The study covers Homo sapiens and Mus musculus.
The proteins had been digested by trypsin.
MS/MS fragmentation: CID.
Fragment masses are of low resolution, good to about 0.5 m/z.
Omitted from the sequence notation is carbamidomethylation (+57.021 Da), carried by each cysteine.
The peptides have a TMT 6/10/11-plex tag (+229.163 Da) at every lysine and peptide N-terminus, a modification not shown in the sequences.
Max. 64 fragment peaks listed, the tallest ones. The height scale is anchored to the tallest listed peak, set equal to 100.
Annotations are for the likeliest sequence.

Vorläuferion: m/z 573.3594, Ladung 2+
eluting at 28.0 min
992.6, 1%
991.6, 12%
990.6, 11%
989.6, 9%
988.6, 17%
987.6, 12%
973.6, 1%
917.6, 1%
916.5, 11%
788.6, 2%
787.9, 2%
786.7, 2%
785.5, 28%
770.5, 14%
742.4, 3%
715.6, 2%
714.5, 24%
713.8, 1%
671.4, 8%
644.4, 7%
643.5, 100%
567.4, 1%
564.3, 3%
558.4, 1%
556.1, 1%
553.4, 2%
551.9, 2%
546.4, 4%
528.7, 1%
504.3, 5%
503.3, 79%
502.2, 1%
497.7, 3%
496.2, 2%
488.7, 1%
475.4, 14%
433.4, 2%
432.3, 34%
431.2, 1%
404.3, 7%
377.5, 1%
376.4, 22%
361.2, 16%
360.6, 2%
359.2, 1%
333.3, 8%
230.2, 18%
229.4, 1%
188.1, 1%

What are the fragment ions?
643.5 y4+ | 503.3 b3+ | 432.3 b2+ | 785.5 y6+ | 714.5 y5+ | 376.4 y1+ | 361.2 b1+ | 475.4 y2+ | 770.5 b6+ | 333.3 a1+ | 671.4 b5+ | 644.4 y4+ isotope | 404.3 a2+ | 504.3 b3+ isotope | 546.4 y3+ | 564.3 prec-H2O++ | 742.4 a6+ | 433.4 b2+ isotope | 715.6 y5+ isotope | 377.5 y1+ isotope

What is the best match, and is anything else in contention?
MAAPAVK, probability 0.99

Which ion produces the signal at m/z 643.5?
m/z 643.5, ion y4+, the last 4 residues (PAVK), charge 1+.

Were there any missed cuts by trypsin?
No missed cleavages.

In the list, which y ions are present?
y1, y2, y3, y4, y5 and y6.